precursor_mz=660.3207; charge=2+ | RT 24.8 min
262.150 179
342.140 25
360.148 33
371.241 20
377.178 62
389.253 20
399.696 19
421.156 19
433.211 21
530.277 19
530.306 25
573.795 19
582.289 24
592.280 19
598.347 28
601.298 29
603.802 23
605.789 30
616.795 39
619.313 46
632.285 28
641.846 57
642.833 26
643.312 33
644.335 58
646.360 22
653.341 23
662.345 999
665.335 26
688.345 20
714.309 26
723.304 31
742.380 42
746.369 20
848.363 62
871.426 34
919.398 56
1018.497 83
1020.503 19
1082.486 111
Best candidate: TSVLAC[+57.0215]ANPSGSR (highly likely)
Mods: carbamidomethylation on C6; Monoisotopic mass: 1318.6299 Da; Error: -2.3 ppm; Cleavages seen: 4 of 12; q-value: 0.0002
Assigned peaks:
262.150 179 y2
342.140 25 ?
360.148 33 ?
371.241 20 ?
377.178 62 ?
389.253 20 ?
399.696 19 ?
421.156 19 ?
433.211 21 ?
530.277 19 ?
530.306 25 ?
573.795 19 ?
582.289 24 ?
592.280 19 ?
598.347 28 ?
601.298 29 ?
603.802 23 ?
605.789 30 ?
616.795 39 ?
619.313 46 ?
632.285 28 ?
641.846 57 ?
642.833 26 ?
643.312 33 ?
644.335 58 ?
646.360 22 ?
653.341 23 ?
662.345 999 ?
665.335 26 ?
688.345 20 y7
714.309 26 ?
723.304 31 ?
742.380 42 ?
746.369 20 ?
848.363 62 y8
871.426 34 ?
919.398 56 y9
1018.497 83 ?
1020.503 19 ?
1082.486 111 ?

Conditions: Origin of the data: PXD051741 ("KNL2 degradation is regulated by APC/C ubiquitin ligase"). Species sampled: Arabidopsis thaliana. Conditions of this sample: extract: IgG bead affinity purification, in-gel tryptic digest. Digestion enzyme: trypsin. Instrument used: maXis.